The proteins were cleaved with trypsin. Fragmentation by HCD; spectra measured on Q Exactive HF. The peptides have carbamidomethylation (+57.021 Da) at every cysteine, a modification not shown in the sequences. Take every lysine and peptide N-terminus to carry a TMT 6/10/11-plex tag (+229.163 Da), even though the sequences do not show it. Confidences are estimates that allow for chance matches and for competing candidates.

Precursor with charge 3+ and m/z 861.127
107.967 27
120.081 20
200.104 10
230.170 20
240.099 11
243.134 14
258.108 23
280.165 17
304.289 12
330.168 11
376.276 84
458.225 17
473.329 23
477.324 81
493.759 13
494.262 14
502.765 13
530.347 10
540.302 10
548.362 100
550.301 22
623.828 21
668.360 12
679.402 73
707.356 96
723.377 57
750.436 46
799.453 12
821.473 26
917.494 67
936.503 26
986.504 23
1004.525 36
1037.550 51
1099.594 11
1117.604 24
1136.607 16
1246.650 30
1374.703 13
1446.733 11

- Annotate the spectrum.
  376.28 y1 +K, 477.32 y2 +T, 548.36 y3 +A, 679.40 y4 +M, 750.44 y5 +A, 821.47 y6 +A, 936.50 y7 +D, 1037.55 y8 +T, 1136.61 y9 +V, 668.36 y11++ +QA, 707.36 b4, 917.49 b6 +PI, 1004.53 b7 +S, 1117.60 b8 +L, 1246.65 b9 +E, 1374.70 b10 +Q, 530.35 y3-H2O, 1446.73 y12-H2O, 1099.59 b8-H2O, 200.10 internal QA, 240.10 internal EQ-H2O, 243.13 internal LE, 258.11 internal EQ, 330.17 internal SLE, 458.23 internal SLEQ, 540.30 internal PISLE, 120.08 imm. F, 230.17 tag ion

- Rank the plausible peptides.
  QDSFPISLEQAVTDAAMATK
Match probability: 0.99

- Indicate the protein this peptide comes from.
  Microtubule-associated protein 2 (Map2, P15146), residues 496 to 515.

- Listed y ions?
  y1, y2, y3, y4, y5, y6, y7, y8, y9 and y11.